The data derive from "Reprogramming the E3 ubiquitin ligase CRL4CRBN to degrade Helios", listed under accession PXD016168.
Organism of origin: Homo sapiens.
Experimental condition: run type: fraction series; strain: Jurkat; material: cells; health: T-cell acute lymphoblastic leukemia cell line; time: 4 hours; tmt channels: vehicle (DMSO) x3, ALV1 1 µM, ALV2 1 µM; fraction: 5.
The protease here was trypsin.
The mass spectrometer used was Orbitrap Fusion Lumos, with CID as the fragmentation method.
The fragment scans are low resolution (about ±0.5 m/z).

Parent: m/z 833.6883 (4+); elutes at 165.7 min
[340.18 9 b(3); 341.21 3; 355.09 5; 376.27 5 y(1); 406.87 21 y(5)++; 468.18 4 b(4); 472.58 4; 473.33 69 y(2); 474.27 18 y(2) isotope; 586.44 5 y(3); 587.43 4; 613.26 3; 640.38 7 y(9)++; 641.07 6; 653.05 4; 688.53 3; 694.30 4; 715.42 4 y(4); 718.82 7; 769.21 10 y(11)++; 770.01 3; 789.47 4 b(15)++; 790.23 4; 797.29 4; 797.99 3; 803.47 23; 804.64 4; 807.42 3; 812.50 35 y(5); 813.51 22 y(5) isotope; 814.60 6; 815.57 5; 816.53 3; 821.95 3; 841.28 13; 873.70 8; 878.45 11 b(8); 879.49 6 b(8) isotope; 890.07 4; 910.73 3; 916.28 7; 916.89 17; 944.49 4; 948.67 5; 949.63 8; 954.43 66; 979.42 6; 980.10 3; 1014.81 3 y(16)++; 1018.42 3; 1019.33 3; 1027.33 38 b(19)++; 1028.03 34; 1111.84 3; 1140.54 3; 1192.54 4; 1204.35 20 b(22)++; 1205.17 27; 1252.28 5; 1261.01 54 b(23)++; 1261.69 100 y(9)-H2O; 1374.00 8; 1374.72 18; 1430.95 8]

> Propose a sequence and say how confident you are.
LPEQPVDVPSEIADSSMTRPQELPELPK[+229.1629], near certain, 99%